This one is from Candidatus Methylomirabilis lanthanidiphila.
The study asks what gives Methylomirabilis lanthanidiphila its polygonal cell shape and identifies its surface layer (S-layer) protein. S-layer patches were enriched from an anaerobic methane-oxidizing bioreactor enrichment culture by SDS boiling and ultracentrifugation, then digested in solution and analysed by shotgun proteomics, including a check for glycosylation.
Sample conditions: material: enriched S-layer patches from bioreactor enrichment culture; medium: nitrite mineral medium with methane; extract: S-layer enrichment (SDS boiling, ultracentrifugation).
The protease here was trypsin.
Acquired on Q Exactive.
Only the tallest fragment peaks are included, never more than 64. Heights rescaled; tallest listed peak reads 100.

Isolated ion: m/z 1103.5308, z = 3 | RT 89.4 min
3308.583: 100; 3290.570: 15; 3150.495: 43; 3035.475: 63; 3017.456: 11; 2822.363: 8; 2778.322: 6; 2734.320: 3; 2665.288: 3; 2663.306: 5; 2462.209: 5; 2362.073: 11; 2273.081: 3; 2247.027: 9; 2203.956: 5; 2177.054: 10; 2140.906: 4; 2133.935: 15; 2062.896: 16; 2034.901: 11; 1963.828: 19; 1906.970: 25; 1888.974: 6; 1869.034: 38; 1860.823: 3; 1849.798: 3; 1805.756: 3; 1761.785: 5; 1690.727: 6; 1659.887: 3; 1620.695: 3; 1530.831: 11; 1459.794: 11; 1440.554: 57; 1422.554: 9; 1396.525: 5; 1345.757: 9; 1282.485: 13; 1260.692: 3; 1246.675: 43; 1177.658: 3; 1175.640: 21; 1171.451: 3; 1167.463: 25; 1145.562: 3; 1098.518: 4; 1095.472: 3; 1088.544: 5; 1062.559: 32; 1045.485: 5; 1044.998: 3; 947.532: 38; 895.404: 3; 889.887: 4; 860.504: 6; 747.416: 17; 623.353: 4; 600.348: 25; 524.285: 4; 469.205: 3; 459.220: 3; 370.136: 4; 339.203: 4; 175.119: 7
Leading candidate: SADGGVSATTTANPGDPLQANVAIDSLFPAASVR, carrying a calcium ion in place of two protons (+37.947 Da) at an undetermined site
Chance of being right: 90%
From protein: IPTL-CTERM protein sorting domain-containing protein (MELA_00855, A0A564ZIL9)
Taxon: Candidatus Methylomirabilis
Fragment matches: precursor = 3308.583, y31 = 3035.475, b16 = 1440.554, y12 = 1246.675, y32 = 3150.495, y18 = 1869.034, y9 = 947.532, y10 = 1062.559, y6 = 600.348, y11 = 1175.640, b21 = 1963.828, y7 = 747.416, b22 = 2062.896, b23 = 2133.935, y15 = 1530.831, y31-H2O = 3017.456, y14 = 1459.794, b25 = 2362.073, a22 = 2034.901, y13 = 1345.757, b24 = 2247.027, b16-H2O = 1422.554, y28 = 2822.363, y1 = 175.119, y8 = 860.504, y21²⁺ = 1088.544, y24 = 2462.209, int PLQ = 339.203, int PLQANV = 623.353, b5-H2O = 370.136, int PLQAN = 524.285, y22-NH3 = 2273.081, y22²⁺ = 1145.562, b20 = 1849.798, b6-H2O = 469.205